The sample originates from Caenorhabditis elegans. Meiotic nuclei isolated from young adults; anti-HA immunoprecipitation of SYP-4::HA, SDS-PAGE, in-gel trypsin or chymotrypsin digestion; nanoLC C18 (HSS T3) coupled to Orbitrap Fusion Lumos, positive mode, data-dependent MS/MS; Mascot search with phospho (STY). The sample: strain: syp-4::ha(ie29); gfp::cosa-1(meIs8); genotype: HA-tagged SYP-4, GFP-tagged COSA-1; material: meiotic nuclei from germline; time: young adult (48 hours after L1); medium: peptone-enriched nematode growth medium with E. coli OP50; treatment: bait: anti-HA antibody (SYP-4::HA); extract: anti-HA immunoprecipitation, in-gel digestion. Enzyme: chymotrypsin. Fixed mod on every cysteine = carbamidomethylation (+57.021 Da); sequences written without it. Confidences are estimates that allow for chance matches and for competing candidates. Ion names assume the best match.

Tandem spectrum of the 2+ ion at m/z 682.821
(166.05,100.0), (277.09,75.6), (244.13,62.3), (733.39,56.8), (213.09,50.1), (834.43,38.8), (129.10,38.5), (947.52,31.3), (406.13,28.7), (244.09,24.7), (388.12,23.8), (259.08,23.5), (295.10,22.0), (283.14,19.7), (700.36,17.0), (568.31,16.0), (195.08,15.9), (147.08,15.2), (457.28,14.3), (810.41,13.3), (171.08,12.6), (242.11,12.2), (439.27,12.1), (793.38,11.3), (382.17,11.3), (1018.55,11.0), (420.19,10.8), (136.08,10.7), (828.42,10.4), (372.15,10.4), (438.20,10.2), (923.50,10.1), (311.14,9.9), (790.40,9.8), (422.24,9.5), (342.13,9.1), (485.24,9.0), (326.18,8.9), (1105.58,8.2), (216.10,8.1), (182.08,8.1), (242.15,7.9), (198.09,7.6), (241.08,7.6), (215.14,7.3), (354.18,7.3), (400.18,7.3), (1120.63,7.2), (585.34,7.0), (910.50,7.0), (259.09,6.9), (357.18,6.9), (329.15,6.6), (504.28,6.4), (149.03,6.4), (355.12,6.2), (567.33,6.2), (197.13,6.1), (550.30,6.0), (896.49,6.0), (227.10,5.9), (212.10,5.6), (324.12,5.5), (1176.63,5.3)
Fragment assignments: 166.05 y1 +M(ox); 295.10 y2 +E; 216.10 b2 +QS; 457.28 b4 +KL; 585.34 b5 +Q; 700.36 b6 +D; 828.42 b7 +Q; 277.09 y2-H2O; 406.13 y3-H2O; 198.09 b2-H2O; 326.18 b3-H2O; 439.27 b4-H2O; 567.33 b5-H2O; 568.31 b5-NH3; 810.41 b7-H2O; 923.50 b8-H2O; 357.18 int(LQD); 372.15 int(QDQ); 485.24 int(LQDQ)
Proposed peptides:
* QSKLQDQIEEM(ox) | secure, 99%
Mods: oxidation on M11
Monoisotopic mass: 1363.6289 Da
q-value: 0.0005
Protein's organism: Caenorhabditis elegans